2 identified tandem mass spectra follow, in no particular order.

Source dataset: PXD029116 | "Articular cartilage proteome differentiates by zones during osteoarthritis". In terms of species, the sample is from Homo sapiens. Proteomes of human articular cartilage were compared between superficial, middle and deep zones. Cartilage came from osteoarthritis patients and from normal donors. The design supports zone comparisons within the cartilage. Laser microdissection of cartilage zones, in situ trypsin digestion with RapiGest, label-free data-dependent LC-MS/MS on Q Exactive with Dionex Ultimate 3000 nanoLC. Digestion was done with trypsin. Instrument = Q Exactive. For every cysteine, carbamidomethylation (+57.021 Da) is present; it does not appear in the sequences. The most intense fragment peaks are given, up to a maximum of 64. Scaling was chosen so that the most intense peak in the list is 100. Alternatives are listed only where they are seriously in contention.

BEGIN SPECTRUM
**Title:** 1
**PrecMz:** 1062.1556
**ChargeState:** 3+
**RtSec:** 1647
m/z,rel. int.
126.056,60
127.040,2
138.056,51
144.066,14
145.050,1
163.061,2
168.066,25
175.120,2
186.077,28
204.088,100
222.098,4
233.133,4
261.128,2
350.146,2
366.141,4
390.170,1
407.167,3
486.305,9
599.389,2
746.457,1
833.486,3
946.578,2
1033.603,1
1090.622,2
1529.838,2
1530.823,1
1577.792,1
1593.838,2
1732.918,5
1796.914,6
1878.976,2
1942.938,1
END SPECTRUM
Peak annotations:
  175.120 y1 +R
  486.305 y4 +PTL
  599.389 y5 +L
  746.457 y6 +F
  833.486 y7 +S
  946.578 y8 +L
  1033.603 y9 +S
  1090.622 y10 +G
  261.128 b2 +M(ox)I
  390.170 b3 +E
  233.133 a2
  138.056 ox HexNAc fragment
  144.066 ox HexNAc fragment
  168.066 ox HexNAc-2H2O
  186.077 ox HexNAc-H2O
  204.088 ox HexNAc
  366.141 ox HexHexNAc
  1593.838 Y0
  1796.914 Y1
Candidate: M(ox)IENGSLSFLPTLR, glycosylated (about 1591 Da of glycan, composition uncertain) (confidence 0.90)

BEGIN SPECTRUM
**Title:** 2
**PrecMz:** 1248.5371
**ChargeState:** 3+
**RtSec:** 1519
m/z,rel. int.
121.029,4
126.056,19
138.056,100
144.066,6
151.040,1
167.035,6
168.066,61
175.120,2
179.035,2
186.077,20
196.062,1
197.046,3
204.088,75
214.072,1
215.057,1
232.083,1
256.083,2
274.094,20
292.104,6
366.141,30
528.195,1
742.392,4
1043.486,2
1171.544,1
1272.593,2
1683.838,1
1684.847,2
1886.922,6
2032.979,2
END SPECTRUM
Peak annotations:
  175.120 y1 +R
  742.392 y5
  1043.486 y8 +GED
  1171.544 y9 +Q
  1272.593 y10 +T
  138.056 ox HexNAc fragment
  144.066 ox HexNAc fragment
  168.066 ox HexNAc-2H2O
  186.077 ox HexNAc-H2O
  204.088 ox HexNAc
  274.094 ox NeuAc-H2O
  292.104 ox NeuAc
  366.141 ox HexHexNAc
  528.195 ox Hex2HexNAc
  1683.838 Y0
  1886.922 Y1
  2032.979 Y1+Fuc
  1684.847 Y0+i
Candidate: LANLTQGEDQYYLR with an N-glycan of about 2060 Da, composition not settled (confidence 0.90)